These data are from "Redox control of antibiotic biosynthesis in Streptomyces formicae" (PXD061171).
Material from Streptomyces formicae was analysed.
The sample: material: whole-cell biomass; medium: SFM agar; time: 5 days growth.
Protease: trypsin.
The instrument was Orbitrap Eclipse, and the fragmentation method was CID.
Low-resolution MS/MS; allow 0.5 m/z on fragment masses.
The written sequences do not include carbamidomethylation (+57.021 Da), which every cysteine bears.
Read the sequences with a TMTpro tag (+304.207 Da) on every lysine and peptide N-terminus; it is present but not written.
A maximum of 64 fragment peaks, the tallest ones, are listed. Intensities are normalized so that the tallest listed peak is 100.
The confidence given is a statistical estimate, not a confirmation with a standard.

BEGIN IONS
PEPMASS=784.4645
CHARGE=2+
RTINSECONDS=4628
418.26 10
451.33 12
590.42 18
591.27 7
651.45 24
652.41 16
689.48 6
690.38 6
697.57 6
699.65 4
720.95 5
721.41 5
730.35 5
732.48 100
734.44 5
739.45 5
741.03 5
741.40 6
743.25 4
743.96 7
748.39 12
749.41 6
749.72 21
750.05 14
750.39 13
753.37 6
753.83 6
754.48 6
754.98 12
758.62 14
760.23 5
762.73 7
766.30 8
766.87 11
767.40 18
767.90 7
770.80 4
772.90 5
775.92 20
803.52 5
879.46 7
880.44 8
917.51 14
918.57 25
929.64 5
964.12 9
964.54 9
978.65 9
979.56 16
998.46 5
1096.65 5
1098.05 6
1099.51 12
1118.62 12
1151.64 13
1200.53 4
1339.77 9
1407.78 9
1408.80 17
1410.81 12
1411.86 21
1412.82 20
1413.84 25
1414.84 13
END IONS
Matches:
1) LGDVLDAEK (confidence 99%)
PTMs: only the fixed ones
Monoisotopic mass: 1566.9114 Da
Error: +1.9 ppm
Intensity explained: 19%
Bond coverage: 6 of 8
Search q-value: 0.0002
Species: Streptomyces formicae
Neutral mass: 1566.914 Da
Fragment ions: 418.26 -> b1, 451.33 -> y1, 590.42 -> b3, 591.27 -> b3 13C, 651.45 -> y3, 689.48 -> b4, 748.39 -> y4-H2O, 766.30 -> y4, 879.46 -> y5, 917.51 -> b6, 978.65 -> y6, 1099.51 -> b8-H2O